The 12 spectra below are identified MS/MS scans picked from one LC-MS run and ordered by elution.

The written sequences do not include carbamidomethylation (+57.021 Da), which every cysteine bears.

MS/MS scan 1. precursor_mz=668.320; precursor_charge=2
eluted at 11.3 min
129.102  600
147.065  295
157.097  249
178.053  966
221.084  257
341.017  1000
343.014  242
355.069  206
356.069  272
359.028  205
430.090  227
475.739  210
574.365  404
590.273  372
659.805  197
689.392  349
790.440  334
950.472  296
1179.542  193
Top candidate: GVDNCTDASLRK
Confidence: probable
Intensity explained: 47%
Bond coverage: 5 of 11
Order not shown by the fragments: G1-V2, D3-N4, A8-K12
Fragment ions: 129.102: a2 | 157.097: b2 | 475.739: y8^2+ | 574.365: y5 | 590.273: y10^2+ | 659.805: parent-17^2+ | 689.392: y6 | 790.440: y7 | 950.472: y8 | 1179.542: y10

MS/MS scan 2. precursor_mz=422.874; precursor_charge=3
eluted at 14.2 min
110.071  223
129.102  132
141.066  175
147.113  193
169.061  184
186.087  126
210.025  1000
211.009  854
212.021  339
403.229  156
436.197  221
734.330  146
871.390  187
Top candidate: ANPIHESDLRD
Confidence: probable
Intensity explained: 32%
Bond coverage: 4 of 10
Order not shown by the fragments: A1-N2, P3-I4, E6-D8, L9-D11
Fragment ions: 110.071: imm(H) | 169.061: b2-17 | 186.087: b2 | 403.229: y3 | 436.197: y7^2+ | 734.330: y6 | 871.390: y7

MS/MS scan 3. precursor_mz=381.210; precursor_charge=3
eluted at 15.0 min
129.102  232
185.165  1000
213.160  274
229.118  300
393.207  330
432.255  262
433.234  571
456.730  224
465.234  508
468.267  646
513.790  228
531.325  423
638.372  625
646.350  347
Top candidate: LVGSM(ox)GIGHVR
Confidence: probable
Intensity explained: 66%
Bond coverage: 4 of 10
Order not shown by the fragments: L1-V2, G3-S4, G6-I7, G8-R11
Fragment ions: 185.165: a2 | 213.160: b2 | 393.207: y7^2+ | 433.234: y9-64^2+ | 465.234: y9^2+ | 468.267: y4 | 638.372: y6

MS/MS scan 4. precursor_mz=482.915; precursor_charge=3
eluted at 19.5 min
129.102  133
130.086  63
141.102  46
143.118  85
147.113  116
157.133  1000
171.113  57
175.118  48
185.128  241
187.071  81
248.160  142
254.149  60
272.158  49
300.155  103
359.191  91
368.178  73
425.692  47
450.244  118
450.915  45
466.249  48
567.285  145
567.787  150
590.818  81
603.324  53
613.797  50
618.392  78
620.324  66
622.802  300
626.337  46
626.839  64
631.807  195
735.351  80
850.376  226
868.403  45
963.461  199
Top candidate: AIEGILDDKDETK
Confidence: confident
Intensity explained: 81%
Bond coverage: 8 of 12
Order not shown by the fragments: A1-I2, G4-I5, K9-E11
Fragment ions: 129.102: y1-18 | 130.086: y1-17 | 143.118: internal GI-28 | 147.113: y1 | 157.133: a2 | 171.113: internal GI | 185.128: b2 | 187.071: internal EG | 248.160: y2 | 300.155: internal IEG | 359.191: y3-18 | 368.178: y6^2+ | 425.692: y7^2+ | 567.285: y10^2+ | 567.787: y10^2+ M+1 | 620.324: y5 | 622.802: y11-18^2+ | 631.807: y11^2+ | 735.351: y6 | 850.376: y7 | 963.461: y8

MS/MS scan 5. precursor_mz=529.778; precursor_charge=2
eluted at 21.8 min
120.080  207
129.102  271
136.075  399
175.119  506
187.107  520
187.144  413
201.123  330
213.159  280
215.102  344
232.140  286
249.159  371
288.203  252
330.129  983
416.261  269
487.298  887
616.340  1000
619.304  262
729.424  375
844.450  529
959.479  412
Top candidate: VDDLEAAIGR
Confidence: confident
Intensity explained: 69%
Bond coverage: 8 of 9
Order not shown by the fragments: A7-I8
Fragment ions: 175.119: y1 | 187.107: a2 | 215.102: b2 | 232.140: y2 | 330.129: b3 | 416.261: y4 | 487.298: y5 | 616.340: y6 | 729.424: y7 | 844.450: y8 | 959.479: y9

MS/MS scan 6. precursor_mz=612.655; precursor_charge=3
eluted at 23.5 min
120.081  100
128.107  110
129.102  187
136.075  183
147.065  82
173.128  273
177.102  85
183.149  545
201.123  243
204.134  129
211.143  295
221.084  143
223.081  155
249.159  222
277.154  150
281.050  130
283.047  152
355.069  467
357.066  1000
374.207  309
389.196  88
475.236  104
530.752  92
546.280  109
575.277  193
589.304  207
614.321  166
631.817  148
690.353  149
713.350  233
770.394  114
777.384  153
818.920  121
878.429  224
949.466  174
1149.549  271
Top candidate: VTPLYIAEATSTGGRDGK
Confidence: confident
Intensity explained: 45%
Bond coverage: 10 of 17
Order not shown by the fragments: V1-T2, P3-L4, A7-E8, G13-D16, G17-K18
Fragment ions: 129.102: y1-18 | 136.075: imm(Y) | 173.128: a2 | 201.123: b2 | 204.134: y2 | 374.207: internal PLY | 389.196: y8^2+ | 475.236: y10^2+ | 530.752: y11-18^2+ | 575.277: y12^2+ | 589.304: y6 | 631.817: y13^2+ | 690.353: y7 | 713.350: y14^2+ | 777.384: y8 | 878.429: y9 | 949.466: y10 | 1149.549: y12

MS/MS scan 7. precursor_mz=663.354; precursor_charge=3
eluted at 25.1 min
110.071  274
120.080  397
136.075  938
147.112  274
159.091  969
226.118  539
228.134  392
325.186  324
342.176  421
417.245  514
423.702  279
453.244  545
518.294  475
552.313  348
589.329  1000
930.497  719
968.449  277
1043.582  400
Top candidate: ETYPQVQVIGGNIATGAAAK
Confidence: probable
Intensity explained: 76%
Bond coverage: 6 of 19
Order not shown by the fragments: E1-V8, G10-I13, G16-A19
Fragment ions: 136.075: imm(Y) | 147.112: y1 | 226.118: internal PQ | 228.134: internal QV | 325.186: internal PQV | 342.176: internal IGGN | 417.245: y5 | 453.244: internal PQVQ | 518.294: y6 | 552.313: internal PQVQV | 589.329: y7 | 930.497: y11 | 1043.582: y12

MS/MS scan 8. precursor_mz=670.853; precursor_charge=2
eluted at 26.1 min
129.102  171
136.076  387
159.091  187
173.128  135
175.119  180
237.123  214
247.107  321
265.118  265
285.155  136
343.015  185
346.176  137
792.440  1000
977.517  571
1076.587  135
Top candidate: YTVGQPFIYPR
Confidence: probable
Intensity explained: 83%
Bond coverage: 4 of 10
Order not shown by the fragments: Y1-T2, G4-Q5, P6-P10
Fragment ions: 136.076: imm(Y) | 175.119: y1 | 237.123: a2 | 247.107: b2-18 | 265.118: b2 | 285.155: internal VGQ | 346.176: b3-18 | 792.440: y6 | 977.517: y8 | 1076.587: y9

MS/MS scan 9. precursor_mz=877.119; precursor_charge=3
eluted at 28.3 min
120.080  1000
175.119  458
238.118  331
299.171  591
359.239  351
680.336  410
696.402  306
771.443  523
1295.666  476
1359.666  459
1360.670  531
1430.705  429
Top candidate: QAVIAAAAGADFIAPSAAM(ox)DGQVQAIR
Confidence: probable
Intensity explained: 94%
Bond coverage: 7 of 26
Order not shown by the fragments: Q1-V3, I4-A8, G9-I13, P15-D20, G21-Q24, A25-I26
Fragment ions: 120.080: imm(F) | 175.119: y1 | 299.171: b3 | 359.239: y3 | 680.336: y13^2+ | 696.402: b8 | 771.443: y7 | 1295.666: y13-64 | 1359.666: y13 | 1360.670: y13 M+1 | 1430.705: y14

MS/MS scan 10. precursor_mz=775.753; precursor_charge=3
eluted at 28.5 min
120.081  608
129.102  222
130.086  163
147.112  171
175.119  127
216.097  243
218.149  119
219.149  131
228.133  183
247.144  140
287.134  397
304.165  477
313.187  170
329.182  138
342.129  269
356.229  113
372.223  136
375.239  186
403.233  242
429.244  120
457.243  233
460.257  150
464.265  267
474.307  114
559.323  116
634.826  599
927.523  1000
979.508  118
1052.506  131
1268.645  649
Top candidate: ATGGIGVVGVFVPEDPGAKNELAK
Confidence: probable
Intensity explained: 85%
Bond coverage: 6 of 23
Order not shown by the fragments: A1-G4, I5-G6, V7-V12, P13-D15, P16-L22
Fragment ions: 120.081: imm(F) | 129.102: y1-18 | 130.086: y1-17 | 147.112: y1 | 216.097: internal TGG | 218.149: y2 | 219.149: internal VF-28 | 228.133: internal GGI | 247.144: internal VF | 287.134: b4 | 304.165: internal GVF | 313.187: internal GVVG | 329.182: internal TGGI | 342.129: internal PED | 403.233: internal VGVF | 429.244: a6 | 457.243: b6 | 464.265: y9^2+ | 634.826: y12^2+ | 927.523: y9 | 1268.645: y12

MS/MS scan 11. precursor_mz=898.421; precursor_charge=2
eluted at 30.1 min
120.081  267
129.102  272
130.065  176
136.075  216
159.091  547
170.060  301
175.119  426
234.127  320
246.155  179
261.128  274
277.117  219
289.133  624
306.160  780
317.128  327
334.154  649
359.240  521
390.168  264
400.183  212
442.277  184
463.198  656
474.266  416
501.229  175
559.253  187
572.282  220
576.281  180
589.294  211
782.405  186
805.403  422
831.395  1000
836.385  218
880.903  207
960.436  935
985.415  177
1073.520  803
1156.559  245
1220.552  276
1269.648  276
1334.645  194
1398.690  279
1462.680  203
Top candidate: WFELM(ox)IENQDDLAR
Confidence: confident
Intensity explained: 68%
Bond coverage: 11 of 13
Order not shown by the fragments: W1-F2, N8-Q9
Fragment ions: 120.081: imm(F) | 159.091: imm(W) | 175.119: y1 | 246.155: y2 | 261.128: internal LM(ox) | 277.117: internal FE | 306.160: a2 | 334.154: b2 | 359.240: y3 | 390.168: internal ELM(ox) | 463.198: b3 | 474.266: y4 | 576.281: b4 | 589.294: y5 | 831.395: y7 | 960.436: y8 | 1073.520: y9 | 1156.559: y10-64 | 1220.552: y10 | 1269.648: y11-64 | 1398.690: y12-64 | 1462.680: y12

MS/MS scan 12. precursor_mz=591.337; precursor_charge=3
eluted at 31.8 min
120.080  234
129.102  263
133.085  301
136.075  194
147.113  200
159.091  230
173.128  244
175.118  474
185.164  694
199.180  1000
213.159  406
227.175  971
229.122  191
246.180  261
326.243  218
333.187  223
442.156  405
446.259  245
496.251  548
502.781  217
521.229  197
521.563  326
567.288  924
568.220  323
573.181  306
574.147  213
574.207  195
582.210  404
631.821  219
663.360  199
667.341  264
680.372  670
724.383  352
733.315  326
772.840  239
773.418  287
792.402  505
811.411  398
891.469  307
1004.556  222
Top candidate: LLVLAEELVESCLKR
Confidence: confident
Intensity explained: 34%
Bond coverage: 9 of 14
Order not shown by the fragments: S11-K14
Fragment ions: 175.118: y1 | 199.180: a2 | 227.175: b2 | 326.243: b3 | 502.781: y8^2+ | 631.821: y10^2+ | 663.360: y5 | 667.341: y11^2+ | 773.418: y13^2+ | 792.402: y6 | 891.469: y7 | 1004.556: y8

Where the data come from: The sample: material: biological traces on historical clothing; extract: SDS-PAGE single band, trypsin digest. For digestion, trypsin was used. The experiment used Orbitrap Astral as its mass spectrometer.